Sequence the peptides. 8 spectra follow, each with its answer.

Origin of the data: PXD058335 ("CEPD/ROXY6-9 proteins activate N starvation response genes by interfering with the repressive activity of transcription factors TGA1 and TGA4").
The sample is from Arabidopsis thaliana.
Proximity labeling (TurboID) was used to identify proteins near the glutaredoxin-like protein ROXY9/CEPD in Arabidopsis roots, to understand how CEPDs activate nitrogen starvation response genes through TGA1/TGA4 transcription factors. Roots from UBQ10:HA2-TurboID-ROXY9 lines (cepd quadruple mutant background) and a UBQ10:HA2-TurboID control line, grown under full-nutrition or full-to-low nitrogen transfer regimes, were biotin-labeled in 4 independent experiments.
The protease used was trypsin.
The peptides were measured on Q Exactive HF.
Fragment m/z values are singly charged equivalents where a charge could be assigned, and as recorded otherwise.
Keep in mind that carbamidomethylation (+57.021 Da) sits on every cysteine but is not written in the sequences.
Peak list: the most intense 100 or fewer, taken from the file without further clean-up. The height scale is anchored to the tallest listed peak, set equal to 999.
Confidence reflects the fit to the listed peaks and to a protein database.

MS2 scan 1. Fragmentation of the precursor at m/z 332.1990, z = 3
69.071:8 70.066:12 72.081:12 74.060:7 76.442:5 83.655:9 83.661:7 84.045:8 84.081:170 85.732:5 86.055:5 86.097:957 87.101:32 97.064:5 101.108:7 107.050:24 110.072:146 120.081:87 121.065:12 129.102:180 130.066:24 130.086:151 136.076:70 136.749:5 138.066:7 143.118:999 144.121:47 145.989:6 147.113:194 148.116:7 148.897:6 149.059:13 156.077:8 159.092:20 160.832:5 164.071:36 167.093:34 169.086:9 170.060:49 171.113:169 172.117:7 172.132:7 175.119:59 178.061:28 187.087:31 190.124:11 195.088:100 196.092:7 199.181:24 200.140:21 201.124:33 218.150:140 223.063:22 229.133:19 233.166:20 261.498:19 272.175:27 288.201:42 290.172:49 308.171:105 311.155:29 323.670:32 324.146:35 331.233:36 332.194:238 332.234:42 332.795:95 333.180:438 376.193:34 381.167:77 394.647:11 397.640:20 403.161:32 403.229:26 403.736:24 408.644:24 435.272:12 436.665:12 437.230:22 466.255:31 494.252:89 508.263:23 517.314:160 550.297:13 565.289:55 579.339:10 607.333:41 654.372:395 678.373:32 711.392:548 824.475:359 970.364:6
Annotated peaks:
147.113: y1
74.060: y1^2+
218.150: y2
517.314: y4
654.372: y5
711.392: y6
824.475: y7
171.113: b2
129.102: y1-H2O
130.086: y1-NH3
200.140: y2-H2O
201.124: y2-NH3
143.118: a2
167.093: internal-GH-CO
195.088: internal-GH
308.171: internal-LGH
324.146: internal-HW
381.167: internal-GHW
437.230: internal-HWL
494.252: internal-LGHW
508.263: internal-HWLA
84.081: imm K-NH3
86.097: imm L/I
101.108: imm K
110.072: imm H
159.092: imm W
87.101: imm L/I 13C
144.121: a2 13C
148.116: y1 13C
172.117: b2 13C
196.092: internal-GH 13C
Interpretation: GLLGHWLAK (99%)
Precursor mass error: -0.8 ppm
Intensity explained: 72%
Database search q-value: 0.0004

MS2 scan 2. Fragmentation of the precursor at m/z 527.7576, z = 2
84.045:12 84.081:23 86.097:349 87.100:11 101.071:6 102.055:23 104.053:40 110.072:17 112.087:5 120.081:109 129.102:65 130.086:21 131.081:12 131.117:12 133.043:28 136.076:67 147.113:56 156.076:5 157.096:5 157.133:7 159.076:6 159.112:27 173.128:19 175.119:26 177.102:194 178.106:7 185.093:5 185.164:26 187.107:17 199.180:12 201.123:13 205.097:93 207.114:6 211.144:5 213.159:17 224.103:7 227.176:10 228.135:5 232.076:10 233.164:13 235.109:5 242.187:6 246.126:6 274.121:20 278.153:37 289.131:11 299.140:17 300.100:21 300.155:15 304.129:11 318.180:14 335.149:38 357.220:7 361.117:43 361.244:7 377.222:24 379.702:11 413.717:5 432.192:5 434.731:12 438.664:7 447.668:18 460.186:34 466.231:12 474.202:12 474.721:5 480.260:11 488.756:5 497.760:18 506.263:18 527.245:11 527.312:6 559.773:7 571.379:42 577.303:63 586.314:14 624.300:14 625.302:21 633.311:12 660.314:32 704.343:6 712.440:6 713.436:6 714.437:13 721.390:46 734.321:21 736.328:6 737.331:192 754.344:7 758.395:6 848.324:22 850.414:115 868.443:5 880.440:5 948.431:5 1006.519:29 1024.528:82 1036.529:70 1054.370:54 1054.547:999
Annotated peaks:
147.113: y1
278.153: y2
377.222: y3
506.263: y4
577.303: y5
737.331: y6
850.414: y7
205.097: b2
318.180: b3
129.102: y1-H2O
130.086: y1-NH3
177.102: a2
300.155: internal-AEV
361.117: internal-CAE
460.186: internal-CAEV
474.202: internal-ICAE
84.045: imm E-H2O
84.081: imm K-NH3
86.097: imm L/I
102.055: imm E
104.053: imm M
120.081: imm F
133.043: imm C(cam)
87.100: imm L/I 13C
178.106: a2 13C
Interpretation: GFICAEVMK (99%)
Precursor mass error: +1.8 ppm
Intensity explained: 42%
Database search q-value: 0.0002
Source protein: Obg-like ATPase 1 (YchF1, Q9SA73)
Residues: 340-348
Protein's organism: Arabidopsis thaliana

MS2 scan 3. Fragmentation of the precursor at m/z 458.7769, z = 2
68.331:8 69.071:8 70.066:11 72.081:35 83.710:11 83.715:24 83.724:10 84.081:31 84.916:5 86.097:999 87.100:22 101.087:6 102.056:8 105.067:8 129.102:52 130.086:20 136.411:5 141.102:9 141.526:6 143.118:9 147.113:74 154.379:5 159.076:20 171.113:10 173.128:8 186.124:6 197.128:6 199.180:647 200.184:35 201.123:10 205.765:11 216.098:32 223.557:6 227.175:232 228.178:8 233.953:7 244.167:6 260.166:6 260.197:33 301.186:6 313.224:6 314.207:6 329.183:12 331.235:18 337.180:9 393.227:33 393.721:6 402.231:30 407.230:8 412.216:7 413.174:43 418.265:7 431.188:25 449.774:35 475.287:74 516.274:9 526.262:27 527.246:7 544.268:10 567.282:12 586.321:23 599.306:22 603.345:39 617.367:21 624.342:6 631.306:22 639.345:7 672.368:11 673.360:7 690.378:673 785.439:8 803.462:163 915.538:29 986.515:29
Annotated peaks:
147.113: y1
260.197: y2
331.235: y3
418.265: y4
475.287: y5
603.345: y6
690.378: y7
803.462: y8
402.231: y8^2+
227.175: b2
314.207: b3
586.321: b6
129.102: y1-H2O
130.086: y1-NH3
313.224: y3-H2O
201.123: y4-NH3^2+
672.368: y7-H2O
337.180: y7-NH3^2+
393.227: y8-H2O^2+
393.721: y8-NH3^2+
639.345: b7-H2O
199.180: a2
449.774: precursor-H2O^2+
159.076: internal-SA
216.098: internal-SQ
329.183: internal-LSQ
84.081: imm K-NH3
86.097: imm L/I
87.100: imm L/I 13C
200.184: a2 13C
228.178: b2 13C
Interpretation: ILSQGSAIK (99%)
Precursor mass error: +0.3 ppm
Intensity explained: 86%
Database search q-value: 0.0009

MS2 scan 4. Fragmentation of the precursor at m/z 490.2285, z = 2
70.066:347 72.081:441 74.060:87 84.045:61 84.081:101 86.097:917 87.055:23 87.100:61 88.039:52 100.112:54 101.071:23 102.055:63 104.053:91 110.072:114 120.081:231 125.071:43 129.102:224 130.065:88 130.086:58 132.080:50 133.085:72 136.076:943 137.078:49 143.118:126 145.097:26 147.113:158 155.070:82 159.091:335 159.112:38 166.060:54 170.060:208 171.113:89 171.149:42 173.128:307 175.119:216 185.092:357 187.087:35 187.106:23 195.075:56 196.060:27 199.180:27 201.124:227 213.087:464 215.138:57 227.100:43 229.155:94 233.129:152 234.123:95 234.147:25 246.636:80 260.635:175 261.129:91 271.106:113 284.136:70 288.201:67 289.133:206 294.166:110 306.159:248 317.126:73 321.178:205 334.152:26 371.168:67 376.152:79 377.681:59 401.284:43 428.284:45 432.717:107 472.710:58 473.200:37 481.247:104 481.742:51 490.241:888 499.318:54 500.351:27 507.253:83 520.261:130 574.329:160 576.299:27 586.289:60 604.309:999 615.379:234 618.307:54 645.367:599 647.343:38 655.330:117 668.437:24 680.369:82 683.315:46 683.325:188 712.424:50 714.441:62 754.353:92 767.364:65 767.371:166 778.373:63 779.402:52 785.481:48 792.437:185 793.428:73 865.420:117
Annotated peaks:
147.113: y1
234.147: y2
321.178: y3
507.253: y4
604.309: y5
767.371: y6
432.717: y7^2+
213.087: b2
376.152: b3
473.200: b4
129.102: y1-H2O
130.086: y1-NH3
195.075: b2-H2O
88.039: a1
185.092: a2
70.066: imm P
84.081: imm K-NH3
136.076: imm Y
159.091: imm W
137.078: imm Y 13C
Interpretation: DPYPWSSK (99%)
Precursor mass error: -2.3 ppm
Intensity explained: 34%
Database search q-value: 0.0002

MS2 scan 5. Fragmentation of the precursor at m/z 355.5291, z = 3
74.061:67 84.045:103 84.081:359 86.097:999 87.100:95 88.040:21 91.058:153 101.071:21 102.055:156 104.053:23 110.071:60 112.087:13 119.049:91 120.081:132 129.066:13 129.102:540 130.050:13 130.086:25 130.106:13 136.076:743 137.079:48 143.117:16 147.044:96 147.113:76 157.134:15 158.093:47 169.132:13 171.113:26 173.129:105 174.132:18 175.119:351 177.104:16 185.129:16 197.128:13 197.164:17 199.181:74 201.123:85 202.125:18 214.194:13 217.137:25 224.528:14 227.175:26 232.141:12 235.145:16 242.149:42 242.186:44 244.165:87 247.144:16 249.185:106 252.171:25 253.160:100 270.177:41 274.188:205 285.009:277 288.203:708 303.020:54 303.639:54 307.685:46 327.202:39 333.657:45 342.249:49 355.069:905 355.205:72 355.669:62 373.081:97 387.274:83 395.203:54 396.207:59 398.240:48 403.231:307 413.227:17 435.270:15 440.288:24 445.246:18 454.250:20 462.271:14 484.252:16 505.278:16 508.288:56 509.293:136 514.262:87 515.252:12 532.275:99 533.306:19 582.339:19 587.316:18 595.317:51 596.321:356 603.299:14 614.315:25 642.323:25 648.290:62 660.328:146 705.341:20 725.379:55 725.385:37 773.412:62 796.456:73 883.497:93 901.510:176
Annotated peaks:
175.119: y1
288.203: y2
403.231: y3
532.275: y4
603.299: y5
660.328: y6
773.412: y7
901.510: y8
462.271: b4
533.306: b5
158.093: y1-NH3
514.262: y4-H2O
515.252: y4-NH3
642.323: y6-H2O
883.497: y8-H2O
445.246: b4-NH3
101.071: internal-GA-CO
129.066: internal-GA
143.117: internal-LG-CO
171.113: internal-LG
242.149: internal-LGA
242.186: internal-KL
84.045: imm E-H2O
84.081: imm K-NH3
86.097: imm L/I
88.040: imm D
102.055: imm E
112.087: imm R-NH3
136.076: imm Y
87.100: imm L/I 13C
137.079: imm Y 13C
Interpretation: YKLGAEDLR (99%)
Precursor mass error: -0.7 ppm
Intensity explained: 48%
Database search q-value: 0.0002

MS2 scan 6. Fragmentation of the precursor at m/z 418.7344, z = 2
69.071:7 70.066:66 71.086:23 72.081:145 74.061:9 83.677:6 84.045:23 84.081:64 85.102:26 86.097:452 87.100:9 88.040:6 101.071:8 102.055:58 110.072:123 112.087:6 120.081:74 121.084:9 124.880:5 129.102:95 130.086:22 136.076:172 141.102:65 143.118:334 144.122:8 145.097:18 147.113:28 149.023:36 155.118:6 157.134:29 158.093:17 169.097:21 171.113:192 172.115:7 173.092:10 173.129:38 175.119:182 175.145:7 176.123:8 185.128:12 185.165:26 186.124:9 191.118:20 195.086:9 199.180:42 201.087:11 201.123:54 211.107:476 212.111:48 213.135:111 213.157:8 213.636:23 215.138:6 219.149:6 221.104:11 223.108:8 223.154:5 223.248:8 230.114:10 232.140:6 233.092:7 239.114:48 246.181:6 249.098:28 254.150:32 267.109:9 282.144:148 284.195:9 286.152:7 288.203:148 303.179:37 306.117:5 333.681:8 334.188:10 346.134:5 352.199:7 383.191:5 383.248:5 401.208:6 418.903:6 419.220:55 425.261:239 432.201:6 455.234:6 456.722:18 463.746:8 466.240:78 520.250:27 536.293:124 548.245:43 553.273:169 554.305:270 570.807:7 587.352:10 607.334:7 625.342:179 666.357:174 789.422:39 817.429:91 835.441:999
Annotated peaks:
175.119: y1
232.140: y2
303.179: y3
466.240: y4
553.273: y5
666.357: y6
333.681: y6^2+
171.113: b2
284.195: b3
158.093: y1-NH3
286.152: y3-NH3
143.118: a2
72.081: imm V
86.097: imm L/I
112.087: imm R-NH3
136.076: imm Y
87.100: imm L/I 13C
144.122: a2 13C
172.115: b2 13C
176.123: y1 13C
Interpretation: AVLSYAGR (98%)
Precursor mass error: -1.1 ppm
Intensity explained: 32%
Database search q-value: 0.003

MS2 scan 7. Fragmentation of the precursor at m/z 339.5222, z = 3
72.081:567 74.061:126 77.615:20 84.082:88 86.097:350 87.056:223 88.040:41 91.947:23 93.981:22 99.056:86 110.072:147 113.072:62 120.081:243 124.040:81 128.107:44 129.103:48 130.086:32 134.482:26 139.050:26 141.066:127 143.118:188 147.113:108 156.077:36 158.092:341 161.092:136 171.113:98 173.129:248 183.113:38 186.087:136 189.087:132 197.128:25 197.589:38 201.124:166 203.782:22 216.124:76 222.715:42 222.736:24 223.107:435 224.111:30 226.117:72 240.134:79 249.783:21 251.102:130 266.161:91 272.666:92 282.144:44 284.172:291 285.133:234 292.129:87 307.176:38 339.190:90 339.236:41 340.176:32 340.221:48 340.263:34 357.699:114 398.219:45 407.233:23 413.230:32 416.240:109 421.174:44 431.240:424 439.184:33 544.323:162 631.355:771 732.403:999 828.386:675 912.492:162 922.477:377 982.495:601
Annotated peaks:
147.113: y1
74.061: y1^2+
284.172: y2
431.240: y3
216.124: y3^2+
544.323: y4
272.666: y4^2+
631.355: y5
732.403: y6
416.240: y7^2+
186.087: b2
129.103: y1-H2O
130.086: y1-NH3
266.161: y2-H2O
413.230: y3-H2O
307.176: y5-H2O^2+
357.699: y6-H2O^2+
407.233: y7-H2O^2+
87.056: a1
158.092: a2
143.118: internal-AV-CO
161.092: internal-TS-CO
171.113: internal-AV
173.129: internal-VT-CO
183.113: internal-VT-H2O
189.087: internal-TS
201.124: internal-VT
285.133: internal-FH
398.219: internal-IFH
72.081: imm V
84.082: imm K-NH3
86.097: imm L/I
110.072: imm H
120.081: imm F
Interpretation: NAVTSIFHK (99%)
Precursor mass error: -0.3 ppm
Intensity explained: 65%
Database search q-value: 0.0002

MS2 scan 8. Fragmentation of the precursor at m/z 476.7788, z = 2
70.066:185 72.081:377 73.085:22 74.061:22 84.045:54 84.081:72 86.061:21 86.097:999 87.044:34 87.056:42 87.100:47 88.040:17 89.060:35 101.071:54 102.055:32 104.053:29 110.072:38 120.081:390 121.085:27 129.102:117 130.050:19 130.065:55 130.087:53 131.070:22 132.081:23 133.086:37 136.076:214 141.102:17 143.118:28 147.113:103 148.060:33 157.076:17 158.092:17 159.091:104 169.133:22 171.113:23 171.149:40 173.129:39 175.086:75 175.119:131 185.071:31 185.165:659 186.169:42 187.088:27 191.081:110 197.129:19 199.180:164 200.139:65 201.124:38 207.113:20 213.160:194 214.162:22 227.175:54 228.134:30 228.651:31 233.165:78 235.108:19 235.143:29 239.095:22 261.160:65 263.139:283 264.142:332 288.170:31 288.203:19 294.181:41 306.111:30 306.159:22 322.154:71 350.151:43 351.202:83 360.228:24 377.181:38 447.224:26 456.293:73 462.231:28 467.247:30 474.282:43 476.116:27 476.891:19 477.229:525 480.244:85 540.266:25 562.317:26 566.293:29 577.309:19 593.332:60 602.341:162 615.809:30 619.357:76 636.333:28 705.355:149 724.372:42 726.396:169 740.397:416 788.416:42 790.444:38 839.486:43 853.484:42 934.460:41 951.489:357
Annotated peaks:
147.113: y1
294.181: y2
351.202: y3
480.244: y4
593.332: y5
740.397: y6
853.484: y7
213.160: b2
360.228: b3
129.102: y1-H2O
130.087: y1-NH3
462.231: y4-H2O
185.165: a2
233.165: internal-IF-CO
261.160: internal-IF
447.224: internal-FIEG
72.081: imm V
84.045: imm E-H2O
84.081: imm K-NH3
86.097: imm L/I
102.055: imm E
120.081: imm F
73.085: imm V 13C
87.100: imm L/I 13C
121.085: imm F 13C
186.169: a2 13C
214.162: b2 13C
Interpretation: VIFIEGFK (99%)
Precursor mass error: +0.1 ppm
Intensity explained: 46%
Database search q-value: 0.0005